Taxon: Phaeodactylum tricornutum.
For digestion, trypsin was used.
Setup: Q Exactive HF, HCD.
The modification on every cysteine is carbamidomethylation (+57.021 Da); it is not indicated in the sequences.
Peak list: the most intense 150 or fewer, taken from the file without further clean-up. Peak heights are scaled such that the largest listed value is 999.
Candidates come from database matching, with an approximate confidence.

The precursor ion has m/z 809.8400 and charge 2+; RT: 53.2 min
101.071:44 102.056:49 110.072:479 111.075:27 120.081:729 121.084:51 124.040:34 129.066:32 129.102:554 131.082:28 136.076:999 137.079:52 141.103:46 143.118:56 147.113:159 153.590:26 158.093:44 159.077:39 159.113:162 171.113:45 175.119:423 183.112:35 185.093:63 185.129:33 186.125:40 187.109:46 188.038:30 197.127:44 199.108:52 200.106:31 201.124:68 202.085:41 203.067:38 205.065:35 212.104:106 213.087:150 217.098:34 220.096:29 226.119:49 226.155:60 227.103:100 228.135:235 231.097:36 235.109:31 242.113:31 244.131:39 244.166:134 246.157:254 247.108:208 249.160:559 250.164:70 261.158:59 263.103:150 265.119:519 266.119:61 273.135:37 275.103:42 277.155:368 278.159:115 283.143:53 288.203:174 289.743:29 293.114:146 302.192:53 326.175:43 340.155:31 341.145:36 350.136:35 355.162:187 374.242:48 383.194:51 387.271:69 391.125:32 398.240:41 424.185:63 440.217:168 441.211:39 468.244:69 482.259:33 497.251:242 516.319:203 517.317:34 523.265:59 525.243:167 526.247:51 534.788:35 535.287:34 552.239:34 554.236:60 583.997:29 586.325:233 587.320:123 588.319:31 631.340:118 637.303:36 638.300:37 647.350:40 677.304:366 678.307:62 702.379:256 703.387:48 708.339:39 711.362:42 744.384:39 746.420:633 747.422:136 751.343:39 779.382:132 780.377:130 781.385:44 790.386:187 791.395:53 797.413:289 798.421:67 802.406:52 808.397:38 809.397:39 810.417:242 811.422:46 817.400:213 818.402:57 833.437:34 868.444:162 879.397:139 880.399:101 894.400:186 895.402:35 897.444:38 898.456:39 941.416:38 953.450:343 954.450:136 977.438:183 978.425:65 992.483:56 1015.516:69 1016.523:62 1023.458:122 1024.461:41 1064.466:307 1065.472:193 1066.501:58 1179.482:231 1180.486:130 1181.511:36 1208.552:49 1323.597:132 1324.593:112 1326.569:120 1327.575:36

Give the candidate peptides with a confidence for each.
EYFDSCDADEVIR, high

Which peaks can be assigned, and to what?
102.06: a1, 120.08: immonium F, 121.08: immonium F iso1, 136.08: immonium Y, 137.08: immonium Y iso1, 158.09: y1-NH3, 175.12: y1, 265.12: a2, 266.12: a2 iso1, 275.10: b2-H2O, 288.20: y2, 293.11: b2, 350.14: internal FDS, 387.27: y3, 516.32: y4, 631.34: y5, 702.38: y6, 703.39: y6 iso1, 817.40: y7, 818.40: y7 iso1, 977.44: y8, 1064.47: y9, 1065.47: y9 iso1, 1179.48: y10, 1180.49: y10 iso1, 1326.57: y11, 1327.58: y11 iso1